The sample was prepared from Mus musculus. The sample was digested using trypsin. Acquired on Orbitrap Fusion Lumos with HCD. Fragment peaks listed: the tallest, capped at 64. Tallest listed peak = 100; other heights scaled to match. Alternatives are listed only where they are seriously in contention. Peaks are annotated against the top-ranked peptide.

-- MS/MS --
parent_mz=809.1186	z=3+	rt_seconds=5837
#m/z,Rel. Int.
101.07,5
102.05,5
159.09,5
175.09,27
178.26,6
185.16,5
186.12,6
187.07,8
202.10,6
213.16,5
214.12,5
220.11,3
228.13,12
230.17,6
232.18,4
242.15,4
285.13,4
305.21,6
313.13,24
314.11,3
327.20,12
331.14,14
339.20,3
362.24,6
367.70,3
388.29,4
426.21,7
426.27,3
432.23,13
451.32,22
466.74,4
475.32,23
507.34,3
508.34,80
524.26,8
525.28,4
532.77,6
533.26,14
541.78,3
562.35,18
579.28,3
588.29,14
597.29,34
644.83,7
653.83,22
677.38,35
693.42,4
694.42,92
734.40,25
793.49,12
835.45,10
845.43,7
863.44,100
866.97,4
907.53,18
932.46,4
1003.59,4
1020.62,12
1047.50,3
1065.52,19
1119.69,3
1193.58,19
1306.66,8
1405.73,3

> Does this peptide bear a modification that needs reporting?
Yes. Modification entry: a TMTpro tag on the N-terminus, oxidation on W7 and a TMTpro tag on K16.

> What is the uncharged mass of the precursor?
That works out to 2424.334 Da: (m/z − 1.00728) × 3.

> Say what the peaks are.
m/z 451.32: y1
m/z 508.34: y2
m/z 694.42: y3
m/z 793.49: y4
m/z 907.53: y5
m/z 1020.62: y6
m/z 1119.69: y7
m/z 362.24: b1
m/z 475.32: b2
m/z 562.35: b3
m/z 677.38: b4
m/z 734.40: b5
m/z 863.44: b6
m/z 1065.52: b7
m/z 1193.58: b8
m/z 1306.66: b9
m/z 1405.73: b10
m/z 339.20: y3-NH3 2+
m/z 1003.59: y6-NH3
m/z 845.43: b6-H2O
m/z 1047.50: b7-H2O
m/z 835.45: a6
m/z 185.16: LV-CO internal
m/z 186.12: NV-CO internal
m/z 187.07: GE internal
m/z 213.16: LV internal
m/z 214.12: NV internal
m/z 228.13: LN internal
m/z 242.15: QL internal
m/z 327.20: VLN internal
m/z 331.14: W[Oxidation]Q internal
m/z 426.27: VLNV internal
m/z 101.07: immonium Q
m/z 102.05: immonium E
m/z 159.09: immonium W
m/z 305.21: intact tag

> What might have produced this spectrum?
{"[TMTpro]-GLSDGEW[Oxidation]QLVLNVWGK[TMTpro]": 0.90}